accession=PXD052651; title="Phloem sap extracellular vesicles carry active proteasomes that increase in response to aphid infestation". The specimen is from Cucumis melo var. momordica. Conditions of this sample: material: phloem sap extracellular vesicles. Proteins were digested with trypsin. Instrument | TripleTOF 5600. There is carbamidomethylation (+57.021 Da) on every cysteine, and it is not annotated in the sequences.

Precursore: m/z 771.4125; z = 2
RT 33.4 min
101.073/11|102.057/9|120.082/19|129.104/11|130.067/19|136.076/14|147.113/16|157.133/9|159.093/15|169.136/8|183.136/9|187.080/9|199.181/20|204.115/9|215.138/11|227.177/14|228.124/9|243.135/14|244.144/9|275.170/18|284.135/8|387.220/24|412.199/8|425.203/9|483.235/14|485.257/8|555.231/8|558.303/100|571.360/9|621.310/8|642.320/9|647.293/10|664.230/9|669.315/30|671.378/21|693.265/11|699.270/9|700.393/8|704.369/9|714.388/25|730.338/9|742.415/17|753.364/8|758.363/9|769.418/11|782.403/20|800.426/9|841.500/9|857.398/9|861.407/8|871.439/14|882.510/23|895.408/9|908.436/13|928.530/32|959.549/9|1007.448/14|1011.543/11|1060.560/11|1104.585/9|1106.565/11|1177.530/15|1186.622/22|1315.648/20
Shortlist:
- ILEEESVAIPWQK (99%)
Monoisotopic mass: 1540.8137 Da; Error: -2.1 ppm; Bonds covered: 10 of 12; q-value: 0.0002; Protein's organism: Cucumis melo; Neutral mass: 1540.810 Da
Annotated peaks: 129.104 (y1-H2O), 147.113 (y1), 159.093 (immonium W), 199.181 (a2), 227.177 (b2), 275.170 (y2), 412.199 (internal PWQ), 485.257 (b4), 558.303 (y4), 671.378 (y5), 742.415 (y6), 782.403 (b7-H2O), 841.500 (y7), 871.439 (b8), 928.530 (y8), 1186.622 (y10), 1315.648 (y11)